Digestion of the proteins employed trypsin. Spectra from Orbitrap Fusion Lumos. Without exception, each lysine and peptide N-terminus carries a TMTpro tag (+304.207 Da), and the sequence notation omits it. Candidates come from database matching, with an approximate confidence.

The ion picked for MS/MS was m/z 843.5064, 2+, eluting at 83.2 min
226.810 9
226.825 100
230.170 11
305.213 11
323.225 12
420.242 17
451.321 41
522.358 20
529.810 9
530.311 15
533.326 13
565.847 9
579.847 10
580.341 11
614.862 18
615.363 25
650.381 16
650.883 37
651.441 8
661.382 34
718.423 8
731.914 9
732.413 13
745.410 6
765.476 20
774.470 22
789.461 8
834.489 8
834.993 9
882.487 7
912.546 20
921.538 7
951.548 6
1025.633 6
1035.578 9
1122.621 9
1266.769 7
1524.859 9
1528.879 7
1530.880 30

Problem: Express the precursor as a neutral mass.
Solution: 1684.998 Da = 2 × (m/z − 1.00728).

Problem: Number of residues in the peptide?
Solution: The peptide has 9 residues.

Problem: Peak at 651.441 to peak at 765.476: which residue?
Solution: Difference 114.035, in line with asparagine (N) (residue mass 114.043).

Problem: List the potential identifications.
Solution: DLQIFNSLK [0.99]

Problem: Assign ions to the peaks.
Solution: 451.32 -> y_1 +K | 651.44 -> y_3 +SL | 765.48 -> y_4 +N | 912.55 -> y_5 +F | 1025.63 -> y_6 +I | 1266.77 -> y_8 +LQ | 420.24 -> b_1 +D | 533.33 -> b_2 +L | 661.38 -> b_3 +Q | 774.47 -> b_4 +I | 921.54 -> b_5 +F | 1035.58 -> b_6 +N | 1122.62 -> b_7 +S | 834.99 -> precursor-17^2 | 305.21 -> intact tag

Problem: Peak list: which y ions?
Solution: y1, y3, y4, y5, y6 and y8.

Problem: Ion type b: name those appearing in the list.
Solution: b1, b2, b3, b4, b5, b6 and b7.